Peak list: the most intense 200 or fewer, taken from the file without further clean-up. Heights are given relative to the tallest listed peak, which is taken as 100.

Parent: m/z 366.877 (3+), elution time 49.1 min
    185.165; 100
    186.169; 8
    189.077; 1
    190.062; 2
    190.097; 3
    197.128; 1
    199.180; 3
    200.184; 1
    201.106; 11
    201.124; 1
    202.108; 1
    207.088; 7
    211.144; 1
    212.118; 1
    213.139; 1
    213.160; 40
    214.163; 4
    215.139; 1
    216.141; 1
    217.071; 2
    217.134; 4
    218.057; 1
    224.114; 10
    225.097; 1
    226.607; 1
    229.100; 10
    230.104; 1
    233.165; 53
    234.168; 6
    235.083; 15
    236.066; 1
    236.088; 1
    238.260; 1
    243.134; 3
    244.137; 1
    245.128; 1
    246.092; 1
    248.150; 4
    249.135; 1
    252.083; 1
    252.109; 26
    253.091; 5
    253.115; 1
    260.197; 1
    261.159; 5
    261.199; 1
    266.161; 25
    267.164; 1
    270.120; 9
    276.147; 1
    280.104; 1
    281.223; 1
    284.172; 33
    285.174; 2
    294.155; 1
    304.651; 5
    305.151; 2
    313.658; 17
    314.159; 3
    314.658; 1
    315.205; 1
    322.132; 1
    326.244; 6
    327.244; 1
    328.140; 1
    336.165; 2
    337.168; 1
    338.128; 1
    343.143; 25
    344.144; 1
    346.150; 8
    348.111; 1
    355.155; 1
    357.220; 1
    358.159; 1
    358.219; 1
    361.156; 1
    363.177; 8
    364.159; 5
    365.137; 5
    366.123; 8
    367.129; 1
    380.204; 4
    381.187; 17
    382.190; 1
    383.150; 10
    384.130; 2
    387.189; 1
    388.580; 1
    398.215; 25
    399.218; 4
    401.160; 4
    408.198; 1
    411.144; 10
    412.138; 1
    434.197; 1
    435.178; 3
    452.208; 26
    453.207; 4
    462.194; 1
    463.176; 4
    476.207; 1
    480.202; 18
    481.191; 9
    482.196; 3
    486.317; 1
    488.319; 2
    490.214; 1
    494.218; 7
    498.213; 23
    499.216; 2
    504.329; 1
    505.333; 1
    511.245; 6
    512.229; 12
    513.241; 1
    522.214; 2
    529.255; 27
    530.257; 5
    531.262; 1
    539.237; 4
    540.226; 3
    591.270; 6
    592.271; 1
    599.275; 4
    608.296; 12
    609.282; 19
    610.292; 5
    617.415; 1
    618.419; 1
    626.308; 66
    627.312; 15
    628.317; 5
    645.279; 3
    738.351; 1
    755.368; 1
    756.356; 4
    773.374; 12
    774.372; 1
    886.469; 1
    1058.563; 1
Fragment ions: y2 = 284.17; y3 = 398.22; y4 = 529.26; y5 = 626.31; y5^2 = 313.66; y6 = 773.37; y6^2 = 387.19; y7 = 886.47; b2 = 213.16; b3 = 326.24; y2-H2O = 266.16; y3-H2O = 380.20; y3-NH3 = 381.19; y4-H2O = 511.25; y4-NH3 = 512.23; y5-NH3 = 609.28; y6-NH3 = 756.36; a2 = 185.17; int PM-CO = 201.11; int FP-CO = 217.13; int NH-CO = 224.11; int PM = 229.10; int LF-CO = 233.17; int FP = 245.13; int MN = 246.09; int NH = 252.11; int LF = 261.16; int PMN = 343.14; int MNH = 383.15; int PMNH = 480.20; int FPMN = 490.21; a2 iso1 = 186.17; int PM-CO iso1 = 202.11; b2 iso1 = 214.16; int PM iso1 = 230.10; int LF-CO iso1 = 234.17; y2-H2O iso1 = 267.16; y2 iso1 = 285.17; y5^2 iso1 = 314.16; y5^2 iso2 = 314.66; b3 iso1 = 327.24; int PMN iso1 = 344.14; y3-NH3 iso1 = 382.19; y3 iso1 = 399.22; y4 iso1 = 530.26; y4 iso2 = 531.26; y5 iso1 = 627.31; y5 iso2 = 628.32; y6 iso1 = 774.37
Top hit: LVLFPMNHK [99%]
Calculated mass: 1097.6056 Da; Bond coverage: 6 of 8; Protein match: Putative 60S ribosomal protein L13 (LMXM_08_29_2460, E9ALH7); Location: 128-136

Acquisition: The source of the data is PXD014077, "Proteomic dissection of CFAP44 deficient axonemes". The sample under study is from Leishmania mexicana MHOM/GT/2001/U1103. The sample: strain: MHOM/GT/2001/U1103 Cas9 T7; material: flagellar skeletons (axonemes) of promastigotes; genotype: parental (Cas9 T7); extract: detergent- and salt-insoluble flagellar skeleton fraction. Protease used: trypsin. Spectra were recorded on Q Exactive using HCD fragmentation.